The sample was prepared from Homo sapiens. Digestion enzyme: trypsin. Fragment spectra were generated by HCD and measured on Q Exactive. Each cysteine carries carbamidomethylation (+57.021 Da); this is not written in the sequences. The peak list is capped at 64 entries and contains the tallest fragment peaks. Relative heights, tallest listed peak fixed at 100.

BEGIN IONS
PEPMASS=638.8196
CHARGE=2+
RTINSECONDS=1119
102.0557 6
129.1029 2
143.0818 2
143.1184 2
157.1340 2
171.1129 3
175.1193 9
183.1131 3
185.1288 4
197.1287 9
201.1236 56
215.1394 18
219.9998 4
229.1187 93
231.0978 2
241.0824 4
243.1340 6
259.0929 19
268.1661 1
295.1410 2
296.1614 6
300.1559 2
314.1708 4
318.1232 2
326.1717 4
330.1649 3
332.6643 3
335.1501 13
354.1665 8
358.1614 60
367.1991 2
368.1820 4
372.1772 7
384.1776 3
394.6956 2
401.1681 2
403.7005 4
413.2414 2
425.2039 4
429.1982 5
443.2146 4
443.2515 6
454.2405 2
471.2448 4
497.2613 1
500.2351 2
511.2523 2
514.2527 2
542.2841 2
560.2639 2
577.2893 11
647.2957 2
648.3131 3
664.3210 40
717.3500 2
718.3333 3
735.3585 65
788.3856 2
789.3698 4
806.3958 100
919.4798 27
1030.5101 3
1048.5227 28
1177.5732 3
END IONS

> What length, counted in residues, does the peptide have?
10 residues.

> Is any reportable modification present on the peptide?
Yes, it bears a diglycine remnant of ubiquitin on K8.

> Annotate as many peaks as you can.
- 102.06: Imm-E
- 143.08: internal AA
- 157.13: internal IA-CO
- 175.12: y1
- 185.13: internal IA
- 201.12: a2
- 215.14: internal EI-CO
- 229.12: b2
- 231.10: internal EE-CO
- 241.08: internal EE-H2O
- 243.13: internal EI
- 259.09: internal EE
- 296.16: internal EIA-H2O
- 314.17: internal EIA
- 318.12: y2-NH3
- 330.16: a3
- 335.15: y2
- 354.17: internal EEI-H2O
- 358.16: b3
- 368.18: y5^2
- 372.18: internal EEI
- 394.70: y6-H2O^2
- 403.70: y6^2
- 443.21: internal EEIA
- 443.25: a4
- 471.24: b4
- 542.28: b5
- 560.26: y3-NH3
- 577.29: y3
- 647.30: y4-NH3
- 664.32: y4
- 717.35: y5-H2O
- 718.33: y5-NH3
- 735.36: y5
- 788.39: y6-H2O
- 789.37: y6-NH3
- 806.40: y6
- 919.48: y7
- 1030.51: y8-H2O
- 1048.52: y8
- 1177.57: y9

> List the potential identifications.
VEEIAASK[GG]CR
Estimated confidence: secure, 99%

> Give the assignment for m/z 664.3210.
The ion y4 gives the peak at m/z 664.3210; it corresponds to the last 4 residues (SKCR), charge 1+.

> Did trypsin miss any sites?
The peptide contains none.

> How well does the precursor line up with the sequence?
Error +0.4 ppm vs. calculated m/z 638.8193.

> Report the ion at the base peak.
m/z 806.3958 corresponds to y6, i.e. the last 6 residues (AASKCR), charge 1+.